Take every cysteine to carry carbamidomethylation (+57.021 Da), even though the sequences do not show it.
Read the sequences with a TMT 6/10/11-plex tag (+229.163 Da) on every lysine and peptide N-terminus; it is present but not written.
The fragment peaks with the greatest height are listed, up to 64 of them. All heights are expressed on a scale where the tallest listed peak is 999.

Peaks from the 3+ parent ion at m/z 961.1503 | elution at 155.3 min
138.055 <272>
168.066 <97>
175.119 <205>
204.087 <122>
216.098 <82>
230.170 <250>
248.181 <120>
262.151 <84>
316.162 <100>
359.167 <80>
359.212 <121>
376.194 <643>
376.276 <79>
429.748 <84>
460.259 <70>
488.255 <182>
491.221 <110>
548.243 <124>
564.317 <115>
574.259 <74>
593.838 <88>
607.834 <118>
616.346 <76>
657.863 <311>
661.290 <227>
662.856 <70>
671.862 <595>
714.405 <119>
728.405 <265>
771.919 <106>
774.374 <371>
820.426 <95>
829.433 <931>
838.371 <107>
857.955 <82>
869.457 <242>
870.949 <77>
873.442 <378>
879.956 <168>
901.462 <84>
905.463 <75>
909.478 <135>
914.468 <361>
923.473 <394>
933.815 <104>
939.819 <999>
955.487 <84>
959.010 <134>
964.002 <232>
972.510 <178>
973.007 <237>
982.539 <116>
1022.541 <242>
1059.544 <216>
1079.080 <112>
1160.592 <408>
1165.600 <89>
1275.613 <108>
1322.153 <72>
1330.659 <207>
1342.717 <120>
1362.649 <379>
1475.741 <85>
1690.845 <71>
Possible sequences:
* EEIRELQSQISDTSVVLSM(ox)DNSR 0.99
Elemental formula: C115[13C]4H202N33[15N]O46S
Calculated mass: 2880.4338 Da
Error: -1.6 ppm
Matched intensity: 78%
Organism: Homo sapiens
Cleavage: one end was not made by the enzyme
Annotation:
138.055 <272> <?>
168.066 <97> <?>
175.119 <205> <y1>
204.087 <122> <?>
216.098 <82> <internal QS>
230.170 <250> <intact tag>
248.181 <120> <?>
262.151 <84> <y2>
316.162 <100> <?>
359.167 <80> <y3-NH3>
359.212 <121> <b1>
376.194 <643> <y3>
376.276 <79> <?>
429.748 <84> <?>
460.259 <70> <a2>
488.255 <182> <b2>
491.221 <110> <y4>
548.243 <124> <?>
564.317 <115> <b7 2+>
574.259 <74> <y5-CH4SO>
593.838 <88> <?>
607.834 <118> <b8 2+>
616.346 <76> <?>
657.863 <311> <?>
661.290 <227> <y6-CH4SO>
662.856 <70> <b9-H2O 2+>
671.862 <595> <b9 2+>
714.405 <119> <?>
728.405 <265> <b10 2+>
771.919 <106> <b11 2+>
774.374 <371> <y7-CH4SO>
820.426 <95> <b12-H2O 2+>
829.433 <931> <b12 2+>
838.371 <107> <y7>
857.955 <82> <?>
869.457 <242> <b5-NH3>
870.949 <77> <b13-H2O 2+>
873.442 <378> <y8-CH4SO>
879.956 <168> <b13 2+>
901.462 <84> <?>
905.463 <75> <?>
909.478 <135> <?>
914.468 <361> <b14-H2O 2+>
923.473 <394> <b14 2+>
933.815 <104> <?>
939.819 <999> <prec-CH4SO 3+>
955.487 <84> <?>
959.010 <134> <?>
964.002 <232> <b15-H2O 2+>
972.510 <178> <y9-CH4SO>
973.007 <237> <b15 2+>
982.539 <116> <b6-NH3>
1022.541 <242> <b16 2+>
1059.544 <216> <y10-CH4SO>
1079.080 <112> <b17 2+>
1160.592 <408> <y11-CH4SO>
1165.600 <89> <?>
1275.613 <108> <y12-CH4SO>
1322.153 <72> <?>
1330.659 <207> <?>
1342.717 <120> <b9>
1362.649 <379> <y13-CH4SO>
1475.741 <85> <y14-CH4SO>
1690.845 <71> <?>

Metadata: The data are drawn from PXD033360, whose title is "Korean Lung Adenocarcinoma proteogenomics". Source species: Homo sapiens. Sample conditions: material: lung tissue; clinical group: never-smoker lung adenocarcinoma without EGFR or ALK alteration; extract: tryptic peptides, high-pH reversed-phase fraction, global proteome; fraction: 1. Enzymatic digestion was performed using trypsin. Measured on Q Exactive (HCD).